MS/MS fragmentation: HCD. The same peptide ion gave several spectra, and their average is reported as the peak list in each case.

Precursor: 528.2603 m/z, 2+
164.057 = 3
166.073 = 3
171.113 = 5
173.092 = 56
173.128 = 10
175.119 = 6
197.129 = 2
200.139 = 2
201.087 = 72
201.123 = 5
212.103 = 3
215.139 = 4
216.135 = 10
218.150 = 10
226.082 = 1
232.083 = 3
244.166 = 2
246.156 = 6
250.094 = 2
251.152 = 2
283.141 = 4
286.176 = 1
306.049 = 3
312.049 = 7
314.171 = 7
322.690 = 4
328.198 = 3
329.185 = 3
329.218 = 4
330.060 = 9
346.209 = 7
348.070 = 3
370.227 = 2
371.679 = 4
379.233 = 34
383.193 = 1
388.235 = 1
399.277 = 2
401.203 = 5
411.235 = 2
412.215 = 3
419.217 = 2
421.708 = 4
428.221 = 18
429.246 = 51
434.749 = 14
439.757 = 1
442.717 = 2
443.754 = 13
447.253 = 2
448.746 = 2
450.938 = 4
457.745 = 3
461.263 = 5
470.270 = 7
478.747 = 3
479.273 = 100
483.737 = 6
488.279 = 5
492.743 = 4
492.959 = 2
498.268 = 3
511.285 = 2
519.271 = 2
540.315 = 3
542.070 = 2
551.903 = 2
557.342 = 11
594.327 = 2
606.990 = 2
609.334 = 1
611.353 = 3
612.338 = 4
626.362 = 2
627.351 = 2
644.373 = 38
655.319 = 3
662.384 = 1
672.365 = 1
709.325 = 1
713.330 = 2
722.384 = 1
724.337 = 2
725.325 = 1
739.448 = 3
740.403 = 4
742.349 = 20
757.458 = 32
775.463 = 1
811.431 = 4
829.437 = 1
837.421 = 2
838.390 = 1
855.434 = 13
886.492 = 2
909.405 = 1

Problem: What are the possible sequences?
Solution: AELSKT[Phospho]QAK
Estimated confidence: confident, 98%
Could also be: none

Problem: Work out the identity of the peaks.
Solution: y(2) 218.150, y(3) 346.209, y(5) 655.319, y(6) 742.349, y(6)++ 371.679, y(7) 855.434, y(7)++ 428.221, y(8)++ 492.743, b(2) 201.087, b(3) 314.171, b(4) 401.203, b(8) 909.405, y(2)-H2O 200.139, y(2)-NH3 201.123, y(3)-H2O 328.198, y(3)-NH3 329.185, y(4)-H3PO4 429.246, y(5)-H3PO4 557.342, y(6)-H3PO4 644.373, y(6)-H2O 724.337, y(6)-NH3 725.325, y(6)-H3PO4++ 322.690, y(7)-H3PO4 757.458, y(7)-H2O 837.421, y(7)-H3PO4++ 379.233, y(7)-H2O++ 419.217, y(8)-H3PO4 886.492, y(8)-H3PO4++ 443.754, y(8)-H2O++ 483.737, b(4)-H2O 383.193, b(5)-H2O 511.285, b(6)-H3PO4 612.338, b(8)-H3PO4 811.431, a(2) 173.092, a(3) 286.176, precursor-H3PO4++ 479.273, int(SK) 216.135, int(LSK) 329.218

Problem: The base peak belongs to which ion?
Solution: m/z 479.273 is labelled precursor-H3PO4++, which refers to the whole peptide after loss of phosphoric acid.

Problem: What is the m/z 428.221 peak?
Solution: The ion at m/z 428.221 is y(7)++, corresponding to the last 7 residues (LSKTQAK), charge 2+.

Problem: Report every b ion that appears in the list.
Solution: b2, b3, b4 and b8.